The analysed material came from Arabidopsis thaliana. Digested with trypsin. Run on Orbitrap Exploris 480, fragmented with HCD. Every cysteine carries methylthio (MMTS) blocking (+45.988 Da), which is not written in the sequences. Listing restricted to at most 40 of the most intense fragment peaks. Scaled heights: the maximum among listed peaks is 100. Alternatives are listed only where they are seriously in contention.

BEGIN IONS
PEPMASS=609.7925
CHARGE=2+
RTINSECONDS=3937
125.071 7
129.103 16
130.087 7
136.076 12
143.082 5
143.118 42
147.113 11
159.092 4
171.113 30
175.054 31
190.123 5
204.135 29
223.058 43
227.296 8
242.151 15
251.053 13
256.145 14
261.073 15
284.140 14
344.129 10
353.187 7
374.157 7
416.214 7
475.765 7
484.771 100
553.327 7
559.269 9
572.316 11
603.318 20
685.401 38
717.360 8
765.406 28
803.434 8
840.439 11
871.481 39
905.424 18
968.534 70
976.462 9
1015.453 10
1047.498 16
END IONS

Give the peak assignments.
  147.11 y1
  204.14 y2
  416.21 y4
  572.32 y5
  685.40 y6
  871.48 y7
  968.53 y8
  484.77 y8++
  559.27 y9++
  251.05 b2
  1015.45 b8
  129.10 y1-H2O
  130.09 y1-NH3
  475.77 y8-H2O++
  223.06 a2
  256.15 internal PW-CO
  284.14 internal PW
  553.33 internal PWLR
  765.41 internal PWLRPD
  159.09 immonium W

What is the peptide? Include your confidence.
TCPWLRPDGK [very strong]

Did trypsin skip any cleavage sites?
No site was missed.